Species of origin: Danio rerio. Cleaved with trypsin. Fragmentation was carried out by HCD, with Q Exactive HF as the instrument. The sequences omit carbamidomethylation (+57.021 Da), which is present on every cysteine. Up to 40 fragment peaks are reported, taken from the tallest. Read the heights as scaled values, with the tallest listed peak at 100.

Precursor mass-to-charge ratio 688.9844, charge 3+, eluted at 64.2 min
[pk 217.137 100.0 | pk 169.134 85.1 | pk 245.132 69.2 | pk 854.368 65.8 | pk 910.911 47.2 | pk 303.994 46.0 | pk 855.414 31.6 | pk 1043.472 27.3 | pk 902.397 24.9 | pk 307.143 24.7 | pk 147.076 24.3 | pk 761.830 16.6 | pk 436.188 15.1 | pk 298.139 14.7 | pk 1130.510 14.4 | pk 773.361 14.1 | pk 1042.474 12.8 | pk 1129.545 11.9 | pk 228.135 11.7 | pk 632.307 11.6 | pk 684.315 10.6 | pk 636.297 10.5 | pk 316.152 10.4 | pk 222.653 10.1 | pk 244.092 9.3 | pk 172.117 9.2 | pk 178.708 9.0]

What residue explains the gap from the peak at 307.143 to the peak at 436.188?
They sit 129.045 apart, and that matches glutamate (E) (residue mass 129.043).

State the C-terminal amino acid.
K = lysine.

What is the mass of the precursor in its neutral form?
2063.931 Da, the result of (m/z minus 1.00728) times 3.

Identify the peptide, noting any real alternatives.
LMLGENDYNIEHTVECK
Confidence in the match: 99%

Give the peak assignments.
217.14 -> a2, 228.14 -> int. NI, 244.09 -> int. EN, 245.13 -> b2, 307.14 -> y2, 436.19 -> y3, 636.30 -> y5, 773.36 -> b7, 854.37 -> y14^2, 902.40 -> y7, 910.91 -> y15^2, 1129.55 -> y9